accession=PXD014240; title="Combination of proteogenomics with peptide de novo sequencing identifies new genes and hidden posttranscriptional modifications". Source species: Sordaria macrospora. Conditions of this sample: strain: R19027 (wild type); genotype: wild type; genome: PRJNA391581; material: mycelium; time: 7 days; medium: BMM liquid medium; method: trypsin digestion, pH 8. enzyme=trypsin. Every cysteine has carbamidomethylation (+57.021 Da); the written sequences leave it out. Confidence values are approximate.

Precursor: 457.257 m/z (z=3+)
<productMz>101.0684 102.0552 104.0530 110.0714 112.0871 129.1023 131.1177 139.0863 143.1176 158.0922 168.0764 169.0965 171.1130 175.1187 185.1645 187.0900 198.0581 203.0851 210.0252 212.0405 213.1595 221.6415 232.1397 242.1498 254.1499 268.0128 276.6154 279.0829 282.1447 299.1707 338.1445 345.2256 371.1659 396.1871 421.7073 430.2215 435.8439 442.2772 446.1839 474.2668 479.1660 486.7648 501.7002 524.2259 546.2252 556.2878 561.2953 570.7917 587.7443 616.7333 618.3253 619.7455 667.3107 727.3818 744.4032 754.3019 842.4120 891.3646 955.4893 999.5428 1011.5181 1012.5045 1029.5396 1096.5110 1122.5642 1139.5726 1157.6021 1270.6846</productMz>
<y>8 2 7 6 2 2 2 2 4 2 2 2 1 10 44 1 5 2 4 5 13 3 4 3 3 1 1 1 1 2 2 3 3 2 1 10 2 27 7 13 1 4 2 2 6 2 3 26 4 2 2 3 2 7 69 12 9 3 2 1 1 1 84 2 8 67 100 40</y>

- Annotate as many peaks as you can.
  y11+ at 1157.6021, y10+ at 1029.5396, y7+ at 744.4032, a2+ at 185.1645, y12+ at 1270.6846, y11-NH3++ at 570.7917, y4+ at 474.2668, b2+ at 213.1595, y1+ at 175.1187, y8++ at 430.2215, y8-NH3+ at 842.4120, y7-NH3+ at 727.3818, int GI-CO at 143.1176, y9++ at 486.7648, int LQ at 242.1498, imm(R-NH3) at 112.0871, y9-NH3+ at 955.4893, y1-NH3+ at 158.0922, int LQG at 299.1707, int GI at 171.1130, y8-NH3++ at 421.7073

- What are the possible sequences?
  VLQGIDGGRPTTR (secure)

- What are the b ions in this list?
  b2.

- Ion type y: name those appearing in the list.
  y1, y4, y7, y8, y9, y10, y11 and y12.

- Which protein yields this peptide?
  SET domain-containing protein (SMACR_05080, A0A8S8ZRL8), residues 469 to 481.